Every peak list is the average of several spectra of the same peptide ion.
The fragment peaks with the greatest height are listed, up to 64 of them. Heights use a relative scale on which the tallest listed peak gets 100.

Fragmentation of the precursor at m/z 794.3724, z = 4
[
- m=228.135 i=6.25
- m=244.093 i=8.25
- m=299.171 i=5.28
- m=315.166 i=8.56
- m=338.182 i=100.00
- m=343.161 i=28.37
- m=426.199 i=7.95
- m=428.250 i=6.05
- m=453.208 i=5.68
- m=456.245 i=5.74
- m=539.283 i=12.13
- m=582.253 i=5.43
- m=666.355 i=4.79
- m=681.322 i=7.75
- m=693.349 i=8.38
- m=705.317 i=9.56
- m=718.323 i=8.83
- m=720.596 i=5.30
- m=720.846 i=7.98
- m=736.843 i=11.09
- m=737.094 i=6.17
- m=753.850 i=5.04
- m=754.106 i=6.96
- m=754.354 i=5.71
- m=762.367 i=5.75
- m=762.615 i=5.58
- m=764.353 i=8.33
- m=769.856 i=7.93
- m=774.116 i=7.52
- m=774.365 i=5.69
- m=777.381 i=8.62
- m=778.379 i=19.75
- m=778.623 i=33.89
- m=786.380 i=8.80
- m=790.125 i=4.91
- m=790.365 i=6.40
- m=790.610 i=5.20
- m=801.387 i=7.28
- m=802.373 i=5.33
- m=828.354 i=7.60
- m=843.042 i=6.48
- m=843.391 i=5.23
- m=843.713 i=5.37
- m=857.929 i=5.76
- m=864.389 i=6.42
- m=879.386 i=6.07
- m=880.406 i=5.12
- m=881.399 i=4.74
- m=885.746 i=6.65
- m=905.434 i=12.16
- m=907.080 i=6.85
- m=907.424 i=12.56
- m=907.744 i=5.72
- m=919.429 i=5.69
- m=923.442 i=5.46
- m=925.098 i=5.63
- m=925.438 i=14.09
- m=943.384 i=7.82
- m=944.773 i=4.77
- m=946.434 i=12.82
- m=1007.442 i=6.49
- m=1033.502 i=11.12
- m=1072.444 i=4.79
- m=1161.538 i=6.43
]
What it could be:
* VDQLKSDQSRLDSELKNM[+15.9949]QDM[+15.9949]VEDYR (high, 99%)
Modified residues: oxidation on M18 and oxidation on M21
Explained intensity: 60%
Source protein: Keratin, type II cytoskeletal 1 (KRT1, P04264)
Residues: 242-267
Species: Homo sapiens
Order taken from the database: V1-Q3, S6-D7, S9-D12, S13-E14, K16-Q19, Y25-R26
Explained peaks: 244.093 -> int DQ; 315.166 -> a3; 338.182 -> y2; 343.161 -> b3; 428.250 -> a4; 453.208 -> y3; 456.245 -> b4; 582.253 -> y4; 681.322 -> y5; 693.349 -> b12^2+; 754.354 -> y18^3+; 764.353 -> y6-CH4SO; 778.379 -> parent-CH4SO^4+; 778.623 -> parent-CH4SO^4+ isotope; 786.380 -> b7; 790.125 -> parent-NH3^4+; 790.365 -> parent-NH3^4+ isotope; 790.610 -> parent-NH3^4+ 2nd isotope; 801.387 -> b14^2+; 828.354 -> y6; 857.929 -> b15^2+; 864.389 -> y21^3+; 879.386 -> y7-CH4SO; 907.080 -> y22^3+; 907.424 -> y22^3+ isotope; 907.744 -> y22^3+ 2nd isotope; 943.384 -> y7; 944.773 -> y23^3+; 946.434 -> b24^3+; 1007.442 -> y8-CH4SO

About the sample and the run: Sample source (organism): Homo sapiens. MS2 fragmentation method: HCD.